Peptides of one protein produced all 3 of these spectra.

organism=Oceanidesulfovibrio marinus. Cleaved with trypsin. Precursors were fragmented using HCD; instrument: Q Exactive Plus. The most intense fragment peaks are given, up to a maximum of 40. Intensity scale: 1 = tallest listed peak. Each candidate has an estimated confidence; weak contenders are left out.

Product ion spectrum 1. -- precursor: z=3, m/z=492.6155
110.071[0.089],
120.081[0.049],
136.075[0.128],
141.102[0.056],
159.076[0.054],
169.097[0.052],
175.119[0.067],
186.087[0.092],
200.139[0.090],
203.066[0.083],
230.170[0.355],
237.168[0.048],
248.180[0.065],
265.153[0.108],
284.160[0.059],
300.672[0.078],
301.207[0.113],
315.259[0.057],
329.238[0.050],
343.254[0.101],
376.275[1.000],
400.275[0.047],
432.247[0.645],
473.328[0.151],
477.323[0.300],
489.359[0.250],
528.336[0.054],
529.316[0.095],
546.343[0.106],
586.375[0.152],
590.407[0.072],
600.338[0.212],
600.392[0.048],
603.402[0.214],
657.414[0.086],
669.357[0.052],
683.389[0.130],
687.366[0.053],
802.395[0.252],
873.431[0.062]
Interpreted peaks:
376.275 y1 +K(tmt)
489.359 y2 +L
603.402 y3 +N
301.207 b1 +(tmt)-A
432.247 b2 +M
600.338 b4 +PA
687.366 b5 +S
802.395 b6 +D
873.431 b7 +A
586.375 y3-NH3
657.414 y4-NH3
669.357 b5-H2O
141.102 internal PA-CO
159.076 internal AS
169.097 internal PA
186.087 internal AN
203.066 internal SD
230.170 tag ion
Shortlist:
#1 (tmt)-AMPASDANLK(tmt): confident, 99%

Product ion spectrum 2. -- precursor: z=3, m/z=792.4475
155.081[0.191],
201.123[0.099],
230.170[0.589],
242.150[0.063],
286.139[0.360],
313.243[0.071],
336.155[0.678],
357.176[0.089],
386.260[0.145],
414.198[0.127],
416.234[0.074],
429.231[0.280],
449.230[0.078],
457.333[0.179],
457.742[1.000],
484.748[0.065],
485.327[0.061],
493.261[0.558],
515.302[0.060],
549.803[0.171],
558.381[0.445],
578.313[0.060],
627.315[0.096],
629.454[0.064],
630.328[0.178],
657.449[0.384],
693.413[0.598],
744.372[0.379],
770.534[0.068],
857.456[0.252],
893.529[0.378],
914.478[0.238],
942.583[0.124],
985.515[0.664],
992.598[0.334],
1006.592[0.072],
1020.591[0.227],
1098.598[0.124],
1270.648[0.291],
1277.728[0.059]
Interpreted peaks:
336.155 y3 +PGY
693.413 y4 +K(tmt)
893.529 y6 +TV
992.598 y7 +V
1277.728 y10 +GDI
416.234 b2 +(tmt)-AD
515.302 b3 +V
630.328 b4 +D
744.372 b5 +N
857.456 b6 +L
914.478 b7 +G
985.515 b8 +A
1098.598 b9 +L
1270.648 b11 +GD
1020.591 b16²⁺
155.081 internal PG
201.123 internal VT
242.150 internal LGA
286.139 internal LGD
357.176 internal ALGD
429.231 internal DIVT
457.333 internal VK(tmt)
558.381 internal TVK(tmt)
657.449 internal VTVK(tmt)
230.170 tag ion
Shortlist:
#1 (tmt)-ADVDNLGALGDIVTVK(tmt)PGY: confident, 99%

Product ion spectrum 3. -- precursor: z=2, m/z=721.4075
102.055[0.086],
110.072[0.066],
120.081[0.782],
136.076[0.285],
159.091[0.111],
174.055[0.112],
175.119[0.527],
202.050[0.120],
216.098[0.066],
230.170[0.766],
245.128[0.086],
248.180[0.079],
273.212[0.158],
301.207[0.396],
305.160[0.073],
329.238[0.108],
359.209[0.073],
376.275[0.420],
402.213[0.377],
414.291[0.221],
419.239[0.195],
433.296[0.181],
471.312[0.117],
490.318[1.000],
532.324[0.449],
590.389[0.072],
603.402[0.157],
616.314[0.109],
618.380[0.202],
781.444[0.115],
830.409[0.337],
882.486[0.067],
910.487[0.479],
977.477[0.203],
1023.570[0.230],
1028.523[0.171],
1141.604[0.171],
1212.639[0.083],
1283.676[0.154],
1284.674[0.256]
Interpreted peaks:
175.119 y1 +R
419.239 y3 +PF
532.324 y4 +I
1028.523 y8
1141.604 y9 +L
301.207 b1 +(tmt)-A
414.291 b2 +L
471.312 b3 +G
618.380 b4 +F
781.444 b5 +Y
910.487 b6 +E
1023.570 b7 +I
305.160 y2-NH3
402.213 y3-NH3
273.212 a1
590.389 a4
882.486 a6
245.128 internal PF
102.055 imm(E)
120.081 imm(F)
136.076 imm(Y)
230.170 tag ion
Shortlist:
#1 (tmt)-ALGFYEIPFR: confident, 99%

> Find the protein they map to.
Large ribosomal subunit protein bL9 (rplI, A0ABX6NK14).

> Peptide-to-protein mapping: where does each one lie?
ADVDNLGALGDIVTVKPGY (7-25), AMPASDANLK (36-45), ALGFYEIPFR (126-135).

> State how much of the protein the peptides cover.
Coverage 18% (39/216 residues).